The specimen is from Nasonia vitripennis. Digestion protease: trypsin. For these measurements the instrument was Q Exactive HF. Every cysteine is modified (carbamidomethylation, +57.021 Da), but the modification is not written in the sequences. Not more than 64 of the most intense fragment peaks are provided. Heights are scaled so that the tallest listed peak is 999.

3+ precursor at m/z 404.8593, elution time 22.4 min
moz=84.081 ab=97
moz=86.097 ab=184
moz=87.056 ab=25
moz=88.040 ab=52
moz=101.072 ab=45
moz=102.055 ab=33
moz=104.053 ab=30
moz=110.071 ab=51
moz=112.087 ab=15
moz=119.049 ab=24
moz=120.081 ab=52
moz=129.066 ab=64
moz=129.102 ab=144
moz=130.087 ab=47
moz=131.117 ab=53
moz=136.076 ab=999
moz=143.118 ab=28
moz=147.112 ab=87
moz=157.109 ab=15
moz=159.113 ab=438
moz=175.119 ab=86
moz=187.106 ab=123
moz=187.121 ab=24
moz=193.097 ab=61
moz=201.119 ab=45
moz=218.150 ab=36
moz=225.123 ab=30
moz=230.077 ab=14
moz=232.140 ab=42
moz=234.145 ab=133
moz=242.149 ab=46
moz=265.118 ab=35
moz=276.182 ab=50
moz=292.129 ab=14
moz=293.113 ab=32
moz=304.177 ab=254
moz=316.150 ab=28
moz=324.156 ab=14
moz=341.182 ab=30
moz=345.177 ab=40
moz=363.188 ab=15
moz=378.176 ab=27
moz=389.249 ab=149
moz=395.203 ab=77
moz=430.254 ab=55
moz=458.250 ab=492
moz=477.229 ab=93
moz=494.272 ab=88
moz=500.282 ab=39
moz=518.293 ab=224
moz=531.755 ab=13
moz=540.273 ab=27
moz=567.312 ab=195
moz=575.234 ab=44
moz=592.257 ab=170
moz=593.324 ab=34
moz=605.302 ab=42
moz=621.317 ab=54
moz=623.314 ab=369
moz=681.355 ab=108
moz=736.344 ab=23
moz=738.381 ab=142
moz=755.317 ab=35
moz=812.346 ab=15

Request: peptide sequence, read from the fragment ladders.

For precursor m/z 404.8593 and charge 3+: neutral mass 1211.556 Da.

y series from the C-terminal end, starting value H2O + H+ (19.018):
y1 147.112: +128.094 = K
y2 234.145: +87.033 = S
y3 363.188: +129.043 = E
y4 477.229: +114.041 = N
y5 592.257: +115.028 = D
y6 755.317: +163.060 = Y
y7 812.346: +57.029 = G
From the last y ion to the whole peptide (MH+): 400.22 = a gap, left open

The b ladder begins at 1.007 (a proton) and is read from the N-terminus:
b2 304.177: +303.170 = tentatively F + R, order unknown
b4 458.250: +154.073 = tentatively G + P, order unknown
b5 621.317: +163.067 = Y
b6 736.344: +115.027 = D

From b 304.177, y 812.346 and the neutral mass: 97.05 = P

What the steps support is {303.170}PGYDNESK; they leave the rest open.

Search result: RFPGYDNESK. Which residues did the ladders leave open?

The gap of 303.170 is RF, calculated 303.170.
Whole peptide: calculated 1211.557 Da, measured 1211.556.

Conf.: 99%
Assignments:
* 136.076 = Imm-Y
* 458.250 = b4
* 304.177 = b2
* 592.257 = y5
* 129.102 = y1-H2O
* 234.145 = y2
* 84.081 = Imm-K-NH3
* 477.229 = y4
* 147.112 = y1
* 430.254 = a4
* 621.317 = b5
* 120.081 = Imm-F
* 88.040 = Imm-D
* 276.182 = a2
* 130.087 = y1-NH3
* 201.119 = b3++
* 575.234 = y5-NH3
* 345.177 = y3-H2O
* 755.317 = y6
* 102.055 = Imm-E
* 87.056 = Imm-N
* 736.344 = b6
* 363.188 = y3
* 112.087 = Imm-R-NH3
* 812.346 = y7
* 230.077 = int(DN)
Likely also present: SVEVYGR [z=2] - y1 175.119, b2 187.106, y2 232.140, b3 316.150, y3 395.203, y4 494.272, y5 623.314